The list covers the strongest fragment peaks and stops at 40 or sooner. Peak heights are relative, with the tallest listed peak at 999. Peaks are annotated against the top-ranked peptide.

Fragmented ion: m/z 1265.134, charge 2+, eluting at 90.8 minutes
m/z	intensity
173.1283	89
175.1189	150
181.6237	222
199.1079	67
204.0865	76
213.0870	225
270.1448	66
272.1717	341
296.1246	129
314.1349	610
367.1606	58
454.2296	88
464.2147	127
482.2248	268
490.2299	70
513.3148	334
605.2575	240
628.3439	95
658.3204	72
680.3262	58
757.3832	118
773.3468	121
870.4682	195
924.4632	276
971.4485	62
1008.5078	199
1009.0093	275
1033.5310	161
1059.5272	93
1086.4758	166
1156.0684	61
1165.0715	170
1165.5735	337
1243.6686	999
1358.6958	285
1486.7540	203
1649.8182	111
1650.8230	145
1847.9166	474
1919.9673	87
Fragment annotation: 173.13 -> a2, 175.12 -> y1, 199.11 -> internal-TP, 213.09 -> internal-PD, 270.14 -> internal-TPA, 272.17 -> y2, 296.12 -> internal-PDT-H2O, 314.13 -> internal-PDT, 454.23 -> internal-QDPL, 482.22 -> internal-PDTPA, 490.23 -> internal-PTYQ, 513.31 -> y4, 605.26 -> internal-PTYQD, 628.34 -> y5, 658.32 -> internal-PAPTYQ, 757.38 -> y6, 870.47 -> y7, 924.46 -> y15++, 1008.51 -> y17++, 1009.01 -> y17++ isotope, 1033.53 -> y8, 1156.07 -> y20-H2O++, 1165.07 -> y20++, 1165.57 -> y20++ isotope, 1243.67 -> y10, 1358.70 -> y11, 1486.75 -> y12, 1649.82 -> y13, 1650.82 -> y13 isotope, 1847.92 -> y15
First choice: SIPDTPAPTYQDPLYLEDQIPR
Conf.: high, 99%
Other possibilities: none found
Formula: C114H173N27O38
Calculated mass: 2528.2435 Da
Cleavages seen: 14 of 21
From protein: Receptor expression-enhancing protein (Reep4, G3GUX6)
Residues: 158-179
Species: Cricetulus griseus
Order taken from the database: S1-I2, P3-T5, P6-A7, P8-T9, P13-L14, Q19-I20

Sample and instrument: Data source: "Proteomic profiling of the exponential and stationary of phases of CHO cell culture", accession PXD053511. The biological source of the sample is Cricetulus griseus. Conditions of this sample: strain: CHO-K1GS (non-antibody producing); material: cell pellet; medium: CD FortiCHO with 4 mM L-glutamine; treatment: cycloheximide before harvest; dose: 100 µg/ml for 5 min; time: 96 h (exponential phase). For digestion, trypsin was used. For these measurements the instrument was Orbitrap Eclipse and fragmentation was done by HCD.